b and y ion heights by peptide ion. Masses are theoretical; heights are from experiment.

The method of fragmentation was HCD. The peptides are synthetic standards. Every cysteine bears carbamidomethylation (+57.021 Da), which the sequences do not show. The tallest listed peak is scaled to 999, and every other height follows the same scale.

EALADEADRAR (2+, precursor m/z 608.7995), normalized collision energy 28
-----
175.12 : 304 = y1
201.09 : 171 = b2
246.16 : 137 = y2
294.66 : 44 = y5²⁺
314.17 : 163 = b3
359.19 : 999 = y6²⁺
402.26 : 688 = y3
416.70 : 77 = y7²⁺
500.24 : 158 = b5
508.76 : 235 = y9²⁺
544.28 : 637 = y10²⁺
700.31 : 78 = b7
717.36 : 83 = y6
815.34 : 419 = b8
832.39 : 65 = y7
903.43 : 137 = y8
1042.48 : 145 = b10
-----

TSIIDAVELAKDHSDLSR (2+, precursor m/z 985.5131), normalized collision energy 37
-----
175.12 : 166 = y1
189.09 : 229 = b2
262.15 : 74 = y2
302.17 : 244 = b3
375.24 : 436 = y3
490.26 : 75 = y4
514.76 : 57 = y9²⁺
530.28 : 84 = b5
571.30 : 51 = y10²⁺
577.29 : 112 = y5
601.32 : 48 = b6
685.36 : 34 = y12²⁺
714.35 : 999 = y6
720.88 : 48 = y13²⁺
829.38 : 270 = y7
957.47 : 263 = y8
1028.51 : 352 = y9
1141.60 : 266 = y10
1270.64 : 369 = y11
1369.71 : 181 = y12
1440.74 : 159 = y13
1555.77 : 195 = y14
1668.86 : 108 = y15
-----

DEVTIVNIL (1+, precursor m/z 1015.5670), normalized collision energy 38
-----
132.10 : 3 = y1
245.08 : 999 = b2
245.19 : 24 = y2
344.15 : 329 = b3
445.19 : 358 = b4
558.28 : 34 = b5
657.35 : 8 = b6
-----

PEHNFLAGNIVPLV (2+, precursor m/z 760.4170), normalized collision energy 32
-----
118.09 : 4 = y1
227.10 : 5 = b2
231.17 : 163 = y2
328.22 : 999 = y3
364.16 : 31 = b3
405.20 : 20 = b7²⁺
427.29 : 55 = y4
433.71 : 21 = b8²⁺
478.20 : 57 = b4
490.73 : 265 = b9²⁺
547.27 : 114 = b10²⁺
596.81 : 9 = b11²⁺
625.27 : 107 = b5
645.34 : 10 = b12²⁺
738.36 : 135 = b6
809.39 : 120 = b7
866.42 : 60 = b8
980.46 : 301 = b9
1093.54 : 269 = b10
1192.61 : 311 = b11
-----

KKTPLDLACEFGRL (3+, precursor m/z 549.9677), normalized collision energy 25
-----
129.10 : 65 = b2²⁺
132.10 : 67 = y1
246.65 : 26 = y4²⁺
257.20 : 39 = b2
284.69 : 21 = b5²⁺
288.20 : 20 = y2
311.17 : 17 = y5²⁺
342.21 : 158 = b6²⁺
345.22 : 259 = y3
358.24 : 79 = b3
391.19 : 565 = y6²⁺
398.75 : 281 = b7²⁺
426.71 : 188 = y7²⁺
434.27 : 447 = b8²⁺
455.30 : 10 = b4
483.25 : 104 = y8²⁺
492.29 : 566 = y4
514.28 : 272 = b9²⁺
540.76 : 11 = y9²⁺
568.38 : 53 = b5
578.81 : 253 = b10²⁺
621.34 : 582 = y5
645.83 : 134 = y11²⁺
652.34 : 97 = b11²⁺
680.85 : 10 = b12²⁺
683.41 : 158 = b6
696.35 : 43 = y12²⁺
758.90 : 83 = b13²⁺
760.40 : 45 = y13²⁺
781.37 : 999 = y6
796.49 : 132 = b7
852.40 : 342 = y7
867.53 : 216 = b8
965.49 : 42 = y8
1027.56 : 30 = b9
1080.51 : 20 = y9
1156.60 : 14 = b10
-----

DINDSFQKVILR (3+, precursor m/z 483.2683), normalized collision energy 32
-----
175.12 : 250 = y1
229.12 : 135 = b2
288.20 : 124 = y2
401.29 : 158 = y3
452.29 : 57 = y7²⁺
495.81 : 260 = y8²⁺
500.36 : 172 = y4
553.32 : 189 = y9²⁺
610.34 : 999 = y10²⁺
628.45 : 160 = y5
756.51 : 105 = y6
903.58 : 63 = y7
990.61 : 41 = y8
-----

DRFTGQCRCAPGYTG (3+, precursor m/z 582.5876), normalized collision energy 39
-----
177.09 : 652 = y2
272.14 : 85 = b2
353.17 : 32 = b6²⁺
419.20 : 31 = b3
494.22 : 44 = y5
511.24 : 279 = b8²⁺
520.25 : 99 = b4
591.25 : 254 = b9²⁺
626.77 : 295 = b10²⁺
675.30 : 58 = b11²⁺
703.81 : 999 = b12²⁺
705.33 : 99 = b6
785.34 : 122 = b13²⁺
865.36 : 30 = b7
-----

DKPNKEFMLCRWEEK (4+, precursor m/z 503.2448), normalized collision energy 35
-----
147.11 : 711 = y1
195.11 : 50 = b5³⁺
244.13 : 160 = b2
276.16 : 277 = y2
405.20 : 62 = y3
430.22 : 55 = b7²⁺
454.21 : 124 = y6²⁺
510.75 : 299 = y7²⁺
519.25 : 106 = y11³⁺
557.27 : 111 = y12³⁺
576.27 : 358 = y8²⁺
589.62 : 999 = y13³⁺
649.80 : 787 = y9²⁺
714.33 : 348 = y10²⁺
778.37 : 383 = y11²⁺
835.39 : 269 = y12²⁺
907.41 : 133 = y6
1020.49 : 126 = y7
1151.53 : 87 = y8
-----